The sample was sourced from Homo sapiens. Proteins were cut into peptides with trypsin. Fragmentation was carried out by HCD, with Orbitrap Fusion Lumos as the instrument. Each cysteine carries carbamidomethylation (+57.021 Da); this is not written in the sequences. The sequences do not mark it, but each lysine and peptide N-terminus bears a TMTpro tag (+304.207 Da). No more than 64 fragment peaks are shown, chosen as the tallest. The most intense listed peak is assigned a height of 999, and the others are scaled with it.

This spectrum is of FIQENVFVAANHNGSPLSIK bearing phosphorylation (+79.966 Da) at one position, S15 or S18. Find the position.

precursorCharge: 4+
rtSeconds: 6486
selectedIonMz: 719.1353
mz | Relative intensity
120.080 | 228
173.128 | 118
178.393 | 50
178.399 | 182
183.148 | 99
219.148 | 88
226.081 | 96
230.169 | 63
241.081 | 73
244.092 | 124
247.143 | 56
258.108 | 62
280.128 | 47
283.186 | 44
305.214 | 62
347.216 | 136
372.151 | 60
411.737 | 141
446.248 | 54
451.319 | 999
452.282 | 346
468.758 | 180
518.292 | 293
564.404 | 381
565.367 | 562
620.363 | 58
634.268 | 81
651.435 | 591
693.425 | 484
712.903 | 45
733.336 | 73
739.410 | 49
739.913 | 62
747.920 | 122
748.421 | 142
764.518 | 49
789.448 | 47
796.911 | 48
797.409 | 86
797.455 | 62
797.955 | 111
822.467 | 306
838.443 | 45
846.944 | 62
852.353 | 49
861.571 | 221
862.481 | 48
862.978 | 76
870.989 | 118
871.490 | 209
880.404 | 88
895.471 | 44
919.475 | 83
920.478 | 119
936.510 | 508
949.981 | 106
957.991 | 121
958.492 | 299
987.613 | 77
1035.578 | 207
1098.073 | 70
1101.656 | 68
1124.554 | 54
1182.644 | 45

A fit to y(3) at 651.435, y(4) at 764.518 and y(5) at 861.571 is obtained with S15 and not with S18. site: S15 | peptide: FIQENVFVAANHNGS(+79.97)PLSIK.

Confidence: 0.99
Assignments: 120.080 -> immonium F, 219.148 -> int VF-CO, 226.081 -> int EN-H2O, 244.092 -> int EN, 247.143 -> int VF, 258.108 -> int QE, 305.214 -> tag ion, 372.151 -> int QEN, 451.319 -> y(1), 452.282 -> b(1), 564.404 -> y(2), 565.367 -> b(2), 651.435 -> y(3), 693.425 -> b(3), 747.920 -> y(12)-H3PO4^2+, 748.421 -> y(12)-H3PO4^2+ isotope, 764.518 -> y(4), 796.911 -> y(12)^2+, 797.409 -> y(12)^2+ isotope, 797.455 -> y(13)-H3PO4^2+, 797.955 -> y(13)-H3PO4^2+ isotope, 822.467 -> b(4), 861.571 -> y(5), 870.989 -> y(14)-H3PO4^2+, 871.490 -> y(14)-H3PO4^2+ isotope, 919.475 -> b(5)-NH3, 936.510 -> b(5), 957.991 -> b(15)-H3PO4^2+, 987.613 -> y(7)-H3PO4, 1035.578 -> b(6), 1101.656 -> y(8)-H3PO4, 1182.644 -> b(7)